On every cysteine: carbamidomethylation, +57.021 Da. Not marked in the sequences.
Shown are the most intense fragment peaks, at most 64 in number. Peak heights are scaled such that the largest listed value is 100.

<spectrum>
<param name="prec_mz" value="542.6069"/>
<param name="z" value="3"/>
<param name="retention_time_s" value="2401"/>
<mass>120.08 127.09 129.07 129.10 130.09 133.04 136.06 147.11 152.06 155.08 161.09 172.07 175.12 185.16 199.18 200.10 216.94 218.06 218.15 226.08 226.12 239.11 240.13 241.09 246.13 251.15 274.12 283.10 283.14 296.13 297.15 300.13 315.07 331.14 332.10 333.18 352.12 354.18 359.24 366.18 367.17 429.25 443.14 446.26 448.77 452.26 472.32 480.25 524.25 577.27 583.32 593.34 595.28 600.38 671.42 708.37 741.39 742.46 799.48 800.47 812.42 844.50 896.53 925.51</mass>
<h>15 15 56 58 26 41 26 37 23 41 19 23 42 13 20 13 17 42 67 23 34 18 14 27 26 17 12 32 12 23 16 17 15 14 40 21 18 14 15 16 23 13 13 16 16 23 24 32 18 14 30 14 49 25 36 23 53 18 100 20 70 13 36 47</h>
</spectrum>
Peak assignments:
  147.11 y1 +K
  218.15 y2 +A
  333.18 y3 +D
  446.26 y4 +L
  583.32 y5 +H
  741.39 y7 +GT
  812.42 y8 +A
  925.51 y9 +I
  129.07 b2 +GA
  129.10 y1-H2O
  130.09 y1-NH3
  239.11 b3-H2O
  296.13 internal-GTH
  300.13 internal-QNG
  331.14 internal-GCI
  332.10 internal-NGC
  366.18 internal-HLD
  367.17 internal-AGTH
  133.04 immonium C(cam)
Suggested sequence: GAQNGCIIAGTHLDAK
Certainty: 99%
Molecular formula: C67H112N22O23S | Precursor mass error: -0.2 ppm | Bond coverage: 9 of 15 | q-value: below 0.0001 | Source protein: Carbamoyl phosphate synthase small chain (carA, B4F2U0) | Protein positions: 126-141 | Species: Proteus mirabilis | Precursor neutral mass: 1624.799 Da | Order taken from the database: G1-A2, Q3-I7, G10-T11

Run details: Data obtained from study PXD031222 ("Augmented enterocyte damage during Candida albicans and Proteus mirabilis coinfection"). The study covers Candida albicans and Proteus mirabilis HI4320. Recorded for this sample: strain: HI4320; medium: KBM cell culture medium; treatment: none (unconditioned medium); time: 5 h. Peptides were produced with trypsin as the protease. Instrument | Q Exactive HF.